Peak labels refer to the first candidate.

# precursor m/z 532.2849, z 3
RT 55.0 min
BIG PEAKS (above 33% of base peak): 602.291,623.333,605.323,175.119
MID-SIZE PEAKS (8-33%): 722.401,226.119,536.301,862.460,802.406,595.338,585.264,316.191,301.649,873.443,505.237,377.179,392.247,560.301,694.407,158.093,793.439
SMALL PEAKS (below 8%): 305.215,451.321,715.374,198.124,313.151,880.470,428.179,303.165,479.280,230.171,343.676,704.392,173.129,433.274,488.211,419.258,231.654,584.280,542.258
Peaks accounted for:
175.119 → y1
377.179 → y3
505.237 → y4
602.291 → y5
301.649 → y5²⁺
715.374 → y6
802.406 → y7
873.443 → y8
392.247 → b1
479.280 → b2
536.301 → b3
623.333 → b4
722.401 → b5
793.439 → b6
880.470 → b7
158.093 → y1-NH3
488.211 → y4-NH3
584.280 → y5-H2O
585.264 → y5-NH3
605.323 → b4-H2O
704.392 → b5-H2O
862.460 → b7-H2O
595.338 → a4
694.407 → a5
198.124 → internal PQ-CO
226.119 → internal PQ
313.151 → internal PQS
428.179 → internal PQSD
305.215 → whole tag
Proposed sequence: [TMTpro]-SSGSVASLPQSDR
Conf.: almost certain
Mods: a TMTpro tag on the N-terminus
Elemental formula: C59[13C]7H112N18[15N]2O25
Share of listed intensity explained: 89%
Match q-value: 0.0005
Source protein: CLIP-associating protein 2 (Clasp2, Q99JD4)
Protein's organism: Rattus norvegicus
Precursor neutral mass: 1593.833 Da

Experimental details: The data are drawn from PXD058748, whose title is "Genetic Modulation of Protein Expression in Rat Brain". Sample from Rattus norvegicus. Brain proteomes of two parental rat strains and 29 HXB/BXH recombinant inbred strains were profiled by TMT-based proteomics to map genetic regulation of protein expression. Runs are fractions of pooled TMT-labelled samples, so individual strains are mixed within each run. Peptides were generated by digestion with trypsin. Spectra were recorded on Orbitrap Fusion using HCD fragmentation.